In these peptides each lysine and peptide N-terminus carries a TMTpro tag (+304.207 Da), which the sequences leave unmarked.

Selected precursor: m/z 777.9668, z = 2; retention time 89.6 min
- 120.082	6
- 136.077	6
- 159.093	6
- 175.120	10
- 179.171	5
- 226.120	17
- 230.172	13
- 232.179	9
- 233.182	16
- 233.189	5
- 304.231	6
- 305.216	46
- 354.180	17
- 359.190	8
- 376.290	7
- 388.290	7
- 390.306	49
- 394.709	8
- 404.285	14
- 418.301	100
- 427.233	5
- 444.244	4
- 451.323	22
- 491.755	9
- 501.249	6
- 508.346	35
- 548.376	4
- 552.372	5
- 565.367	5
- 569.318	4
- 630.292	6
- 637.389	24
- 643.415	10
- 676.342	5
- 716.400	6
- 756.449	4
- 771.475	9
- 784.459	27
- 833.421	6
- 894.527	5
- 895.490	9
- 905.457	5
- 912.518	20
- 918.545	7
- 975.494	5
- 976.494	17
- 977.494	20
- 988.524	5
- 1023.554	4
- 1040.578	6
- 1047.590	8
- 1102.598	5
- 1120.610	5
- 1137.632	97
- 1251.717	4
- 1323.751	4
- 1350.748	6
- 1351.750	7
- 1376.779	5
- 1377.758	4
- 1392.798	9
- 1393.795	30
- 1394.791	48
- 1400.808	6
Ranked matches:
#1 LPQQFEGK - firm
Modified residues: only the fixed ones | Matched intensity: 60% | Source protein: Laminin subunit alpha-2 (Lama2, Q60675) | Residues: 1233-1240 | Protein's organism: Mus musculus
What each peak is: 418.30 [b1]; 1137.63 [y7]; 390.31 [a1]; 305.22 [tag ion]; 508.35 [y2]; 784.46 [y4]; 637.39 [y3]; 451.32 [y1]; 912.52 [y5]; 354.18 [int. PQQ]; 226.12 [int. PQ]; 643.42 [b3]; 895.49 [y5-17]; 771.48 [b4]; 1047.59 [b6]; 918.55 [b5]; 630.29 [int. PQQFE]; 501.25 [int. PQQF]; 120.08 [immonium F]; 1040.58 [y6]; 1120.61 [y7-17]; 1023.55 [y6-17]; 569.32 [y7^2]

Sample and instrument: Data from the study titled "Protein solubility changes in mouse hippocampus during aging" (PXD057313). The sample originates from Mus musculus. Recorded for this sample: run type: fraction series; material: hippocampus; fraction: 6. The digestion used trypsin. Spectra were acquired by HCD fragmentation; the instrument was Orbitrap Exploris 480.